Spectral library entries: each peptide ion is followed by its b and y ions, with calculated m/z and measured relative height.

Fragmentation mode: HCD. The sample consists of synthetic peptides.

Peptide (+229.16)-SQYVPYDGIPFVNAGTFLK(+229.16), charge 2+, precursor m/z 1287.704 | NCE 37
mz=317.2022 | y=1600 | annotation=b(1)
mz=376.2757 | y=2800 | annotation=y(1)
mz=445.2608 | y=5698 | annotation=b(2)
mz=489.3598 | y=1300 | annotation=y(2)
mz=608.3242 | y=10000 | annotation=b(3)
mz=636.4282 | y=1200 | annotation=y(3)
mz=707.3926 | y=6201 | annotation=b(4)
mz=737.4759 | y=600 | annotation=y(4)
mz=794.4974 | y=1600 | annotation=y(5)
mz=804.4453 | y=200 | annotation=b(5)
mz=865.5345 | y=1100 | annotation=y(6)
mz=967.5087 | y=200 | annotation=b(6)
mz=979.5774 | y=1400 | annotation=y(7)
mz=1078.6458 | y=600 | annotation=y(8)
mz=1082.5356 | y=1200 | annotation=b(7)
mz=1139.5570 | y=1200 | annotation=b(8)
mz=1225.7142 | y=300 | annotation=y(9)
mz=1252.6411 | y=800 | annotation=b(9)
mz=1322.7670 | y=2600 | annotation=y(10)
mz=1492.8726 | y=400 | annotation=y(12)
mz=1868.0155 | y=200 | annotation=y(15)

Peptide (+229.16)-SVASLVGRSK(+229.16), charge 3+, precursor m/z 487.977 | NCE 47
mz=310.2081 | y=100 | annotation=y(3)++
mz=317.2022 | y=4299 | annotation=b(1)
mz=338.7188 | y=300 | annotation=y(4)++
mz=376.2757 | y=2800 | annotation=y(1)
mz=416.2707 | y=3701 | annotation=b(2)
mz=444.7950 | y=300 | annotation=y(6)++
mz=463.3078 | y=4600 | annotation=y(2)
mz=487.3078 | y=6099 | annotation=b(3)
mz=488.3111 | y=2200 | annotation=y(7)++
mz=500.3111 | y=400 | annotation=b(8)++
mz=523.8296 | y=500 | annotation=y(8)++
mz=573.3638 | y=900 | annotation=y(9)++
mz=574.3398 | y=10000 | annotation=b(4)
mz=676.4304 | y=500 | annotation=y(4)
mz=687.4238 | y=2100 | annotation=b(5)
mz=775.4988 | y=400 | annotation=y(5)
mz=786.4922 | y=600 | annotation=b(6)
mz=843.5137 | y=300 | annotation=b(7)
mz=975.6149 | y=500 | annotation=y(7)
mz=1046.6520 | y=500 | annotation=y(8)

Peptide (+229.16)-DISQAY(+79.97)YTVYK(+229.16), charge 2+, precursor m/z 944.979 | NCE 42
mz=345.1971 | y=10000 | annotation=b(1)
mz=376.2757 | y=4600 | annotation=y(1)
mz=458.2812 | y=2500 | annotation=b(2)
mz=539.3391 | y=3301 | annotation=y(2)
mz=545.3132 | y=1801 | annotation=b(3)
mz=638.4075 | y=1000 | annotation=y(3)
mz=673.3718 | y=2300 | annotation=b(4)
mz=739.4551 | y=1000 | annotation=y(4)
mz=744.4089 | y=2200 | annotation=b(5)
mz=902.5185 | y=500 | annotation=y(5)
mz=987.4386 | y=700 | annotation=b(6)
mz=1150.5020 | y=200 | annotation=b(7)
mz=1216.5852 | y=100 | annotation=y(7)

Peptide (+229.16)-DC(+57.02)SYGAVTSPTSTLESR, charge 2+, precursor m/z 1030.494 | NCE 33
mz=175.1190 | y=4199 | annotation=y(1)
mz=262.1510 | y=10000 | annotation=y(2)
mz=345.1971 | y=7798 | annotation=b(1)
mz=505.2278 | y=3701 | annotation=b(2)
mz=592.2598 | y=6499 | annotation=b(3)
mz=755.3232 | y=3999 | annotation=b(4)
mz=812.3446 | y=3101 | annotation=b(5)
mz=883.3817 | y=8301 | annotation=b(6)
mz=890.4578 | y=6001 | annotation=y(8)
mz=977.4898 | y=4500 | annotation=y(9)
mz=982.4501 | y=8901 | annotation=b(7)
mz=1078.5375 | y=6401 | annotation=y(10)
mz=1083.4978 | y=4600 | annotation=b(8)
mz=1170.5299 | y=4399 | annotation=b(9)
mz=1177.6060 | y=3000 | annotation=y(11)
mz=1248.6431 | y=1801 | annotation=y(12)
mz=1305.6644 | y=7100 | annotation=y(13)
mz=1468.7278 | y=2000 | annotation=y(14)

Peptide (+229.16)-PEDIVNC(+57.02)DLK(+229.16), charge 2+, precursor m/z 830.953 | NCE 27
mz=376.2757 | y=3101 | annotation=y(1)
mz=456.2656 | y=2100 | annotation=b(2)
mz=489.3598 | y=10000 | annotation=y(2)
mz=571.2925 | y=8799 | annotation=b(3)
mz=604.3867 | y=600 | annotation=y(3)
mz=684.3766 | y=2000 | annotation=b(4)
mz=764.4174 | y=800 | annotation=y(4)
mz=783.4450 | y=2100 | annotation=b(5)
mz=878.4603 | y=2100 | annotation=y(5)
mz=897.4879 | y=900 | annotation=b(6)
mz=977.5287 | y=1500 | annotation=y(6)
mz=1057.5186 | y=300 | annotation=b(7)
mz=1090.6128 | y=3799 | annotation=y(7)
mz=1172.5455 | y=4299 | annotation=b(8)
mz=1205.6398 | y=900 | annotation=y(8)
mz=1285.6295 | y=700 | annotation=b(9)
mz=1334.6824 | y=200 | annotation=y(9)

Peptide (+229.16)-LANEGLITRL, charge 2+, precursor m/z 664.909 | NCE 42
mz=132.1019 | y=700 | annotation=y(1)
mz=288.2030 | y=900 | annotation=y(2)
mz=343.2543 | y=5601 | annotation=b(1)
mz=389.2507 | y=1500 | annotation=y(3)
mz=414.2914 | y=2400 | annotation=b(2)
mz=502.3347 | y=600 | annotation=y(4)
mz=528.3343 | y=3000 | annotation=b(3)
mz=599.3613 | y=1600 | annotation=b(9)++
mz=615.4188 | y=200 | annotation=y(5)
mz=657.3769 | y=2800 | annotation=b(4)
mz=672.4403 | y=4199 | annotation=y(6)
mz=714.3984 | y=10000 | annotation=b(5)
mz=801.4828 | y=800 | annotation=y(7)
mz=827.4824 | y=8101 | annotation=b(6)
mz=915.5258 | y=1200 | annotation=y(8)
mz=940.5665 | y=1700 | annotation=b(7)
mz=986.5629 | y=4299 | annotation=y(9)
mz=1041.6141 | y=1200 | annotation=b(8)

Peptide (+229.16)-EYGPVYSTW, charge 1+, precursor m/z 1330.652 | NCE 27
mz=306.1448 | y=200 | annotation=y(2)
mz=359.2128 | y=2400 | annotation=b(1)
mz=522.2761 | y=4399 | annotation=b(2)
mz=556.2402 | y=400 | annotation=y(4)
mz=579.2976 | y=3701 | annotation=b(3)
mz=676.3503 | y=800 | annotation=b(4)
mz=752.3614 | y=1300 | annotation=y(6)
mz=775.4188 | y=9102 | annotation=b(5)
mz=809.3828 | y=1100 | annotation=y(7)
mz=938.4821 | y=10000 | annotation=b(6)
mz=972.4462 | y=2100 | annotation=y(8)
mz=1025.5142 | y=7100 | annotation=b(7)
mz=1126.5618 | y=6099 | annotation=b(8)

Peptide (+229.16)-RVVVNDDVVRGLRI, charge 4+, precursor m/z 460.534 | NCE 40
mz=193.6393 | y=1100 | annotation=b(1)++
mz=243.1735 | y=200 | annotation=b(2)++
mz=288.2030 | y=200 | annotation=y(2)
mz=292.7077 | y=400 | annotation=b(3)++
mz=342.2419 | y=300 | annotation=b(4)++
mz=357.2427 | y=200 | annotation=y(6)++
mz=386.2713 | y=200 | annotation=b(1)
mz=399.2634 | y=1100 | annotation=b(5)++
mz=401.2871 | y=100 | annotation=y(3)
mz=406.7769 | y=2100 | annotation=y(7)++
mz=456.7769 | y=3701 | annotation=b(6)++
mz=458.3085 | y=1100 | annotation=y(4)
mz=461.2753 | y=400 | annotation=b(10)+++
mz=464.2903 | y=900 | annotation=y(8)++
mz=480.2824 | y=300 | annotation=b(11)+++
mz=485.2877 | y=200 | annotation=y(13)+++
mz=514.2903 | y=10000 | annotation=b(7)++
mz=517.9771 | y=400 | annotation=b(12)+++
mz=521.8038 | y=300 | annotation=y(9)++
mz=563.8245 | y=800 | annotation=b(8)++
mz=578.8253 | y=1000 | annotation=y(10)++
mz=613.3588 | y=200 | annotation=b(9)++
mz=628.3595 | y=500 | annotation=y(11)++
mz=677.8937 | y=200 | annotation=y(12)++
mz=683.4766 | y=100 | annotation=b(4)
mz=727.4279 | y=100 | annotation=y(13)++
mz=797.5195 | y=100 | annotation=b(5)
mz=1027.5734 | y=300 | annotation=b(7)

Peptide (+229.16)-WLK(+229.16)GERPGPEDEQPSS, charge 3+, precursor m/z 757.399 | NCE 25
mz=193.0819 | y=300 | annotation=y(2)
mz=290.1347 | y=6899 | annotation=y(3)
mz=416.2495 | y=100 | annotation=b(1)
mz=418.1932 | y=300 | annotation=y(4)
mz=443.7994 | y=200 | annotation=b(3)++
mz=536.8314 | y=400 | annotation=b(5)++
mz=547.2358 | y=200 | annotation=y(5)
mz=614.8820 | y=600 | annotation=b(6)++
mz=804.9667 | y=400 | annotation=b(10)++
mz=862.4802 | y=1300 | annotation=b(11)++
mz=927.0015 | y=1300 | annotation=b(12)++
mz=991.0308 | y=10000 | annotation=b(13)++
mz=1042.4324 | y=200 | annotation=y(10)
mz=1198.5334 | y=100 | annotation=y(11)

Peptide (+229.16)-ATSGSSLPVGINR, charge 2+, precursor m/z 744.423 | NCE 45
mz=175.1190 | y=7598 | annotation=y(1)
mz=289.1619 | y=1600 | annotation=y(2)
mz=301.2073 | y=6001 | annotation=b(1)
mz=402.2550 | y=3201 | annotation=b(2)
mz=459.2674 | y=1899 | annotation=y(4)
mz=489.2870 | y=1700 | annotation=b(3)
mz=546.3085 | y=2500 | annotation=b(4)
mz=558.3358 | y=500 | annotation=y(5)
mz=633.3405 | y=5498 | annotation=b(5)
mz=655.3886 | y=3501 | annotation=y(6)
mz=720.3726 | y=10000 | annotation=b(6)
mz=768.4727 | y=1000 | annotation=y(7)
mz=833.4566 | y=3999 | annotation=b(7)
mz=855.5047 | y=500 | annotation=y(8)
mz=930.5094 | y=200 | annotation=b(8)
mz=942.5367 | y=300 | annotation=y(9)
mz=999.5582 | y=700 | annotation=y(10)
mz=1029.5778 | y=300 | annotation=b(9)
mz=1086.5992 | y=1000 | annotation=b(10)
mz=1187.6378 | y=600 | annotation=y(12)

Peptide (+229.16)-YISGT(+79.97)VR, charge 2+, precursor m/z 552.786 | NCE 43
mz=175.1190 | y=10000 | annotation=y(1)
mz=274.1874 | y=3701 | annotation=y(2)
mz=393.2336 | y=6201 | annotation=b(1)
mz=506.3176 | y=3701 | annotation=b(2)
mz=593.3496 | y=2700 | annotation=b(3)
mz=650.3711 | y=2800 | annotation=b(4)

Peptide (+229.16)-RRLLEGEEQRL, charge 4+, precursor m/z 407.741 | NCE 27
mz=132.1019 | y=400 | annotation=y(1)
mz=181.4623 | y=400 | annotation=b(2)+++
mz=208.6344 | y=100 | annotation=y(3)++
mz=219.1570 | y=300 | annotation=b(3)+++
mz=256.8517 | y=500 | annotation=b(4)+++
mz=271.6898 | y=300 | annotation=b(2)++
mz=273.1557 | y=100 | annotation=y(4)++
mz=288.2030 | y=1700 | annotation=y(2)
mz=299.8659 | y=4800 | annotation=b(5)+++
mz=318.8730 | y=2200 | annotation=b(6)+++
mz=328.2319 | y=100 | annotation=b(3)++
mz=361.8873 | y=10000 | annotation=b(7)+++
mz=384.7739 | y=200 | annotation=b(4)++
mz=404.9015 | y=7598 | annotation=b(8)+++
mz=416.2616 | y=7300 | annotation=y(3)
mz=447.5876 | y=700 | annotation=b(9)+++
mz=449.2952 | y=1200 | annotation=b(5)++
mz=477.8059 | y=1899 | annotation=b(6)++
mz=499.6213 | y=500 | annotation=b(10)+++
mz=542.3273 | y=3701 | annotation=b(7)++
mz=545.3042 | y=3601 | annotation=y(4)
mz=606.8485 | y=900 | annotation=b(8)++
mz=674.3468 | y=300 | annotation=y(5)
mz=731.3682 | y=800 | annotation=y(6)

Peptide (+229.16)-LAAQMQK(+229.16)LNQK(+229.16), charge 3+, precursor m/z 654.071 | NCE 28
mz=343.2543 | y=7202 | annotation=b(1)
mz=376.2757 | y=4399 | annotation=y(1)
mz=414.2914 | y=3601 | annotation=b(2)
mz=485.3285 | y=2400 | annotation=b(3)
mz=504.3343 | y=2400 | annotation=y(2)
mz=544.8632 | y=3201 | annotation=y(5)++
mz=608.8925 | y=2000 | annotation=y(6)++
mz=613.3871 | y=3201 | annotation=b(4)
mz=615.3757 | y=8799 | annotation=b(7)++
mz=618.3773 | y=6401 | annotation=y(3)
mz=671.9177 | y=6001 | annotation=b(8)++
mz=674.4128 | y=3601 | annotation=y(7)++
mz=728.9391 | y=3201 | annotation=b(9)++
mz=731.4613 | y=3201 | annotation=y(4)
mz=738.4421 | y=4399 | annotation=y(8)++
mz=744.4276 | y=2000 | annotation=b(5)
mz=773.9606 | y=4800 | annotation=y(9)++
mz=792.9684 | y=2800 | annotation=b(10)++
mz=809.4792 | y=10000 | annotation=y(10)++
mz=872.4861 | y=1200 | annotation=b(6)

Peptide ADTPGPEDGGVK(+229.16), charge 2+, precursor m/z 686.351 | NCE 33
mz=187.0713 | y=100 | annotation=b(2)
mz=288.1190 | y=200 | annotation=b(3)
mz=376.2757 | y=1400 | annotation=y(1)
mz=465.7583 | y=2900 | annotation=y(7)++
mz=475.3441 | y=300 | annotation=y(2)
mz=494.2691 | y=1500 | annotation=y(8)++
mz=532.3656 | y=800 | annotation=y(3)
mz=542.7955 | y=10000 | annotation=y(9)++
mz=589.3871 | y=3201 | annotation=y(4)
mz=593.3193 | y=1400 | annotation=y(10)++
mz=704.4140 | y=2000 | annotation=y(5)
mz=833.4566 | y=500 | annotation=y(6)
mz=930.5094 | y=1300 | annotation=y(7)
mz=987.5308 | y=1400 | annotation=y(8)
mz=1084.5836 | y=700 | annotation=y(9)